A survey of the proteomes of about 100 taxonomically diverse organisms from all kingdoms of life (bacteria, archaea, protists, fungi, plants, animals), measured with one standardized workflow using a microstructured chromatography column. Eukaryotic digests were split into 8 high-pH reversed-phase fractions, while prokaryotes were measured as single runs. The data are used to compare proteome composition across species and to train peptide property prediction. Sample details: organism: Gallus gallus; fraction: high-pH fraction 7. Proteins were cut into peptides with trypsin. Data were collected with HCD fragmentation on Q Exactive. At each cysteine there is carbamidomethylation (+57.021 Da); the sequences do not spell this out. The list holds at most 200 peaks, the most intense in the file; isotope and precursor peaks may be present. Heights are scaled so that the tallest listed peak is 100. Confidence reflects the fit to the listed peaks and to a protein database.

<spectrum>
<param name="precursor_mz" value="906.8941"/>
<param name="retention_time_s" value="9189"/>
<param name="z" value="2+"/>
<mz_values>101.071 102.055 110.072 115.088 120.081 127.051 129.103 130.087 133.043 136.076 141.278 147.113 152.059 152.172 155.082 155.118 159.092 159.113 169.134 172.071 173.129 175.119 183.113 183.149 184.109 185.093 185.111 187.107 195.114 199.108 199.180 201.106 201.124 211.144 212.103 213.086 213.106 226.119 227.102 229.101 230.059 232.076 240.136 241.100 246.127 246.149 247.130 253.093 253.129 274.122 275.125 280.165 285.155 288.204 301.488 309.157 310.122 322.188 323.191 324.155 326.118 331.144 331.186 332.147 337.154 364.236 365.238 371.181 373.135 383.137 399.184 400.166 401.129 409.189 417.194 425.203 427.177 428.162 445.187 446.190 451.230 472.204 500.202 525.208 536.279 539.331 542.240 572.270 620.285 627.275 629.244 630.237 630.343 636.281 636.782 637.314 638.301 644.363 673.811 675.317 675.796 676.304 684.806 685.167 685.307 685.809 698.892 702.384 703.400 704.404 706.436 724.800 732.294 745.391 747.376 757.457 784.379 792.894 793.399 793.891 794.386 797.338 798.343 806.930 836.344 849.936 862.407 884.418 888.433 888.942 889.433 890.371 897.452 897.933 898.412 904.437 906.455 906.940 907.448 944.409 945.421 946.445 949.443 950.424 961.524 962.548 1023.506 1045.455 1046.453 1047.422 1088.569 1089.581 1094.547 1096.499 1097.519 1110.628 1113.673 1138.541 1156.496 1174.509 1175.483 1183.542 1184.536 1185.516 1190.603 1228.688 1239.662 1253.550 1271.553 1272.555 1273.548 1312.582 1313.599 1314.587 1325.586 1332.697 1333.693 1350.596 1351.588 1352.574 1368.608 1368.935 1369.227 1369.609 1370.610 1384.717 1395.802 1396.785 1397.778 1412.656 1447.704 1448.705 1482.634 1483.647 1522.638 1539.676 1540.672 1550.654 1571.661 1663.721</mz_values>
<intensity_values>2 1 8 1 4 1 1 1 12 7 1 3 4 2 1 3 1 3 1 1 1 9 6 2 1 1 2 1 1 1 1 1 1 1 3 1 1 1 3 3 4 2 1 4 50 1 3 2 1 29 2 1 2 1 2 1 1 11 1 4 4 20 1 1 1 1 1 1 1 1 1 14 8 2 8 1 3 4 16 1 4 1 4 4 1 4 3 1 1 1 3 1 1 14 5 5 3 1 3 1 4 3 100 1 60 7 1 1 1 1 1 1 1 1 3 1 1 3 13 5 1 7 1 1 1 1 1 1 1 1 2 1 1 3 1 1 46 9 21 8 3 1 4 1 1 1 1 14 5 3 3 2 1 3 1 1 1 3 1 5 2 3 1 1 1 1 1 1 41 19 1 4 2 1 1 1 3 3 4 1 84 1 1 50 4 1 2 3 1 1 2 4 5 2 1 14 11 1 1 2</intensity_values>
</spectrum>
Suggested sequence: CLGNPPETFCWEFR - 99%
Modified residues: only the fixed ones
Elemental formula: C81H113N21O23S2
Share of listed intensity explained: 66%
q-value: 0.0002
From protein: Bleomycin hydrolase (BLMH, P87362)
Organism: Gallus gallus
Specificity: one end was not made by the enzyme
Residues whose order the peaks leave open: C1-L2
Ion assignments:
102.055 → immonium E
120.081 → immonium F
133.043 → a1
159.092 → immonium W
172.071 → internal-GN
175.119 → y1
184.109 → internal-NP-CO
195.114 → internal-PP
199.108 → internal-PE-CO
212.103 → internal-NP
227.102 → internal-PE
246.127 → a2
247.130 → a2 isotope
274.122 → b2
275.125 → b2 isotope
285.155 → internal-LGN
309.157 → internal-NPP
322.188 → y2
323.191 → y2 isotope
324.155 → internal-PPE
331.144 → b3
332.147 → b3 isotope
417.194 → a4
425.203 → internal-PPET
427.177 → b4-H2O
428.162 → b4-NH3
445.187 → b4
446.190 → b4 isotope
451.230 → y3
525.208 → b5-NH3
542.240 → b5
572.270 → internal-PPETF
620.285 → y4-NH3
627.275 → y9-H2O++
636.281 → y9++
636.782 → y9++ isotope
637.314 → y4
675.796 → y10-H2O++
676.304 → y10-H2O++ isotope
684.806 → y10++
685.307 → y10++ isotope
685.809 → y10++ 2nd isotope
797.338 → y5
798.343 → y5 isotope
944.409 → y6
1045.455 → y7
1046.453 → y7 isotope
1156.496 → y8-H2O
1174.509 → y8
1253.550 → y9-H2O
1271.553 → y9
1272.555 → y9 isotope
1273.548 → y9 2nd isotope
1350.596 → y10-H2O
1351.588 → y10-NH3
1368.608 → y10
1369.609 → y10 isotope
1370.610 → y10 2nd isotope
1522.638 → y12-NH3
1539.676 → y12
1540.672 → y12 isotope